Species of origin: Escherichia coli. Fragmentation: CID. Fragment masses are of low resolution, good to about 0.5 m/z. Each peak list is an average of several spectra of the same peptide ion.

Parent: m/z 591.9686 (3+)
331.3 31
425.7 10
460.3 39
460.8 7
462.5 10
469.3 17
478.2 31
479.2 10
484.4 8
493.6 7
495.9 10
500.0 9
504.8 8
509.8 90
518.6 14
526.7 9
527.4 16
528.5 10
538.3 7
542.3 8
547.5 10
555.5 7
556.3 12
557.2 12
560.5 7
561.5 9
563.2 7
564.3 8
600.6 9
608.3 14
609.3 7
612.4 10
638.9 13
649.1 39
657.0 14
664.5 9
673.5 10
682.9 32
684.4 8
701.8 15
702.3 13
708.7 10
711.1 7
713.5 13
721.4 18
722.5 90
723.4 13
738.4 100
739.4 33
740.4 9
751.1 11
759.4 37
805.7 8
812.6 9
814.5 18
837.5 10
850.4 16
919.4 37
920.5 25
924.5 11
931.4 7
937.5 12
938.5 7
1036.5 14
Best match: HLMPELESVFLM[Oxidation]PSK
Chance of being right: 99%
Mods: oxidation on M12; Chemical formula: C80H128N18O23S2; Calculated mass: 1772.8841 Da; Share of listed intensity explained: 62%; Bonds covered: 8 of 14; Protein: Phosphopantetheine adenylyltransferase (coaD, P0A6I6); Residues the ladder does not order: H1-E5, F10-L11, P13-S14
Marked peaks:
mz,ion
331.3,y3
425.7,b7(2+)
460.3,b8-H2O(2+) or y4-H2O
469.3,b8(2+)
478.2,y4
509.8,b9-H2O(2+)
527.4,y9(2+)
608.3,b5
609.3,b5+i
649.1,b11(2+)
713.5,b12-H2O(2+)
721.4,b6
722.5,b12(2+)
738.4,y6
739.4,y6+i
814.5,b14(2+)
837.5,y7
850.4,b7
919.4,b8-H2O
920.5,b8-H2O+i
924.5,y8
937.5,b8
938.5,b8+i
1036.5,b9